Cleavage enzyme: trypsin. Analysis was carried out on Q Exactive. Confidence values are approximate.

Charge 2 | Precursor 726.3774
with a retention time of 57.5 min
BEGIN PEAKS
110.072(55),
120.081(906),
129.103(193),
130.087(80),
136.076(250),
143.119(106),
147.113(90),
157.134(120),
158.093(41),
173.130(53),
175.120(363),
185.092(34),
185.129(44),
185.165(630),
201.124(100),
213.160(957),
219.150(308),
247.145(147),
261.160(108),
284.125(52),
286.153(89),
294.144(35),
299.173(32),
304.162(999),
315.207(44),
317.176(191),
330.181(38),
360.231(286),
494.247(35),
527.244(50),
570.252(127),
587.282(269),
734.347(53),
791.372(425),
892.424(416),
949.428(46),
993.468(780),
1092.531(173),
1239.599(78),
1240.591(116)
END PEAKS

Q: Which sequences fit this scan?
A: VLFVTTGFPADER
Posterior probability: 0.90

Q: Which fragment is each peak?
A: y1 175.12, y2 304.16, y5 587.28, y6 734.35, y7 791.37, y8 892.42, y9 993.47, y10 1092.53, y11 1239.60, b2 213.16, b3 360.23, y1-NH3 158.09, y2-H2O 286.15, y5-NH3 570.25, a2 185.17, int(VT-CO) 173.13, int(VT) 201.12, int(FV-CO) 219.15, int(FV) 247.15, int(LF) 261.16, int(PAD) 284.13, Imm-F 120.08

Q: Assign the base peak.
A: m/z 304.162 is labelled y2, which refers to the last 2 residues (ER), charge 1+.